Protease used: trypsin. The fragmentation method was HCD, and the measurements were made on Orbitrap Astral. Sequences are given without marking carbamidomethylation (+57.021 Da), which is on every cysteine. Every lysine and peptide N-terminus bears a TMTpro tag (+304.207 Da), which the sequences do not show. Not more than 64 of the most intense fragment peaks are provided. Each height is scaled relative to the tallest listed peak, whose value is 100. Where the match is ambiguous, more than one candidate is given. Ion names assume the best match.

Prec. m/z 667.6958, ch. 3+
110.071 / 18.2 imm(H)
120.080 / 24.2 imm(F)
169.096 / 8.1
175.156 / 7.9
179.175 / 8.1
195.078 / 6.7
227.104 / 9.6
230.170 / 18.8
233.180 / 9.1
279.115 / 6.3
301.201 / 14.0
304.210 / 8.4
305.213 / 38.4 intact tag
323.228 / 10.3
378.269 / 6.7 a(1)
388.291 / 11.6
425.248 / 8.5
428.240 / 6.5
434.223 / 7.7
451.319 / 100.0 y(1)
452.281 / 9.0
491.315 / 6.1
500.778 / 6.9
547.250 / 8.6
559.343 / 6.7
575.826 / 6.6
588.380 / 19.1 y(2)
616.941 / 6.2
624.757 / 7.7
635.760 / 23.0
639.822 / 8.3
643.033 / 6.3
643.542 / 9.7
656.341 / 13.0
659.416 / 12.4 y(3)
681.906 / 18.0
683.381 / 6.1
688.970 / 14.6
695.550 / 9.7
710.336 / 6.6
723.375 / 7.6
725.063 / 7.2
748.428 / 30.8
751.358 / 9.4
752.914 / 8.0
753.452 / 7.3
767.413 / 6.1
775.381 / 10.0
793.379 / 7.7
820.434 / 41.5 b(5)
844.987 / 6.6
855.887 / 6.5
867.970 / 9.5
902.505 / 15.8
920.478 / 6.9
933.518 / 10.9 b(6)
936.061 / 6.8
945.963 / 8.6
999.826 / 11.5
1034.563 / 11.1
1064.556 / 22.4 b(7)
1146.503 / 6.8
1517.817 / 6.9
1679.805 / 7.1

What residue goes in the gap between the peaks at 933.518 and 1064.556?
Gap 131.038: methionine (M), residue mass 131.040.

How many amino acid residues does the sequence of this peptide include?
Residues: 12.

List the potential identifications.
#1 TLN(deam)ADLMMFAHK - 0.90

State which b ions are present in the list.
b5, b6 and b7.